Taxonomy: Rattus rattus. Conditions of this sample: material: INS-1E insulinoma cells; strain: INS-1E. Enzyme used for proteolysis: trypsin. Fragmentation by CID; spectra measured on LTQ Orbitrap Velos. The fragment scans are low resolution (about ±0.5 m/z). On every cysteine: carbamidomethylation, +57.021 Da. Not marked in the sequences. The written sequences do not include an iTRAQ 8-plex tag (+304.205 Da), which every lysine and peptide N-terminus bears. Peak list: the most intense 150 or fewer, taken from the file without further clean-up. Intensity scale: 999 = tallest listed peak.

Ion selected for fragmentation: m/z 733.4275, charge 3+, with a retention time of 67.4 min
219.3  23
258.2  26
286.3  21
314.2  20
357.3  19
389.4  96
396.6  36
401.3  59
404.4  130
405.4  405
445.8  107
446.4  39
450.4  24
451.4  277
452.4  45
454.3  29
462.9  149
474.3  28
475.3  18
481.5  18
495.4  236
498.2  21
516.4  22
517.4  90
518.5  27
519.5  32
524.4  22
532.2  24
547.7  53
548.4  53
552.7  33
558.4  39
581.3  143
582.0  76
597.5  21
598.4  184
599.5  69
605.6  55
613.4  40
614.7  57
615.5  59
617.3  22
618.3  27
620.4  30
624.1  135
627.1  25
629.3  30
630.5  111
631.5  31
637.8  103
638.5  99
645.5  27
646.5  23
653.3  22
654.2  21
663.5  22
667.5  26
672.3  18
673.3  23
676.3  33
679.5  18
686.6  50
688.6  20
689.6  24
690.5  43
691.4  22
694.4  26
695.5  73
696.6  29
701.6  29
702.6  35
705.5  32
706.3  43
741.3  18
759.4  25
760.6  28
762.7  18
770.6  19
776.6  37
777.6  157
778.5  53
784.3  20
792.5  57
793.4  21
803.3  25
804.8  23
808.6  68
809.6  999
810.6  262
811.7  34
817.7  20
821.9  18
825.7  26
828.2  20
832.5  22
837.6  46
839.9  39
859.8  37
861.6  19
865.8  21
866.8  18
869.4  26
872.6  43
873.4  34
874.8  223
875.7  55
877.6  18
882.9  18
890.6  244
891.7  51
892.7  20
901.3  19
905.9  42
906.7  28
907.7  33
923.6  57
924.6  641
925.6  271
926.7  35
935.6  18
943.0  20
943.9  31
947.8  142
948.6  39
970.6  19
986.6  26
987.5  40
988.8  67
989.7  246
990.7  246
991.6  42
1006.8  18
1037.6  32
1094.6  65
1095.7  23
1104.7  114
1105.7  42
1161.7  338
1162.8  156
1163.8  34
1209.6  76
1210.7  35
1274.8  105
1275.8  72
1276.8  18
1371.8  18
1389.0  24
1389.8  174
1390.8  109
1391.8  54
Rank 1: VLLM(+15.99)LVDGIDPNFK, probability 99%
PTMs: oxidation on M4; Monoisotopic mass: 2197.2642 Da; Mass error: -1.6 ppm; Share of listed intensity explained: 61%; Neutral mass: 2197.261 Da; Stretches of unproven order: P11-N12
Assigned peaks:
ion	m/z
y4	809.6
y5	924.6
y4^2	405.4
b8	1161.7
y1	451.4
y5 M+1	925.6
y4 M+1	810.6
b6	989.7
b5	890.6
b6^2	495.4
b13^2	874.8
y2	598.4
b10	1389.8
b4	777.6
b8 M+1	1162.8
y5^2	462.9
b8^2	581.3
b1	404.4
b7	1104.7
b3	630.5
b10 M+1	1390.8
b9	1274.8
b9^2	637.8
b4^2	389.4
b2	517.4
b9 M+1	1275.8
y2 M+1	599.5
y7	1094.6
b4 M+1	778.5
b5 M+1	891.7
y1 M+1	452.4
b5-H2O	872.6
b7 M+1	1105.7
y6	1037.6
b3 M+1	631.5
b2 M+1	518.5
y7 M+1	1095.7